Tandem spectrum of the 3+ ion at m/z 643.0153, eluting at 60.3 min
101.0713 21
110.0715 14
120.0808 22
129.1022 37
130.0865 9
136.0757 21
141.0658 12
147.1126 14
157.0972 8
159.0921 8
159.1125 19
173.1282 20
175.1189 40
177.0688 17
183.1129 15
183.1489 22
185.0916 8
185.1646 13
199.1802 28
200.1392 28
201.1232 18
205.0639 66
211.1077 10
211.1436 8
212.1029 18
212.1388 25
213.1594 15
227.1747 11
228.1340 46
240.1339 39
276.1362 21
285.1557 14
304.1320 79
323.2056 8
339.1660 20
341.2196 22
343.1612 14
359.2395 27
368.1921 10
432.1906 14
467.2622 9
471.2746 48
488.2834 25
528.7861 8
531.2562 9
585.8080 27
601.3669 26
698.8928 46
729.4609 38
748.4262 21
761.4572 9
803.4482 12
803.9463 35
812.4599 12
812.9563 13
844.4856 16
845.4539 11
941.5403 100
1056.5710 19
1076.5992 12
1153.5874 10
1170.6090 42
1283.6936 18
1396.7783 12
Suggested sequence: M(+15.99)GVQVLINDPDKLEAIR [99%]
PTMs: oxidation on M1
Calculated monoisotopic mass: 1926.0244 Da
Mass error: -0.2 ppm
Backbone bonds with an ion: 14 of 16
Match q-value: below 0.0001
Protein: T-complex protein 1 subunit alpha (CCT1, P12613)
Measured neutral mass: 1926.024 Da
Order not shown by the fragments: M1-G2, A15-I16
What each peak is: 101.0713 = imm(Q), 129.1022 = internal GV-CO, 141.0658 = b2-CH4SO, 157.0972 = internal GV, 175.1189 = y1, 177.0688 = a2, 185.1646 = internal VL-CO, 199.1802 = internal LI-CO, 200.1392 = internal VQ-CO, 205.0639 = b2, 213.1594 = internal VL, 227.1747 = internal LI, 228.1340 = internal VQ, 240.1339 = b3-CH4SO, 276.1362 = a3, 285.1557 = internal GVQ, 304.1320 = b3, 341.2196 = internal QVL, 343.1612 = internal IND, 359.2395 = y3, 368.1921 = b4-CH4SO, 432.1906 = b4, 467.2622 = b5-CH4SO, 471.2746 = y8^2, 488.2834 = y4, 528.7861 = y9^2, 531.2562 = b5, 585.8080 = y10^2, 601.3669 = y5, 698.8928 = y12^2, 729.4609 = y6, 748.4262 = y13^2, 803.4482 = y14-H2O^2, 803.9463 = y14-NH3^2, 812.4599 = y14^2, 812.9563 = y14^2 13C, 844.4856 = y7, 941.5403 = y8, 1056.5710 = y9, 1153.5874 = y10-NH3, 1170.6090 = y10, 1283.6936 = y11, 1396.7783 = y12

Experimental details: Taxonomy: Drosophila melanogaster. Enzymatic digestion was performed using trypsin. Acquisition details: instrument Q Exactive, fragmentation HCD.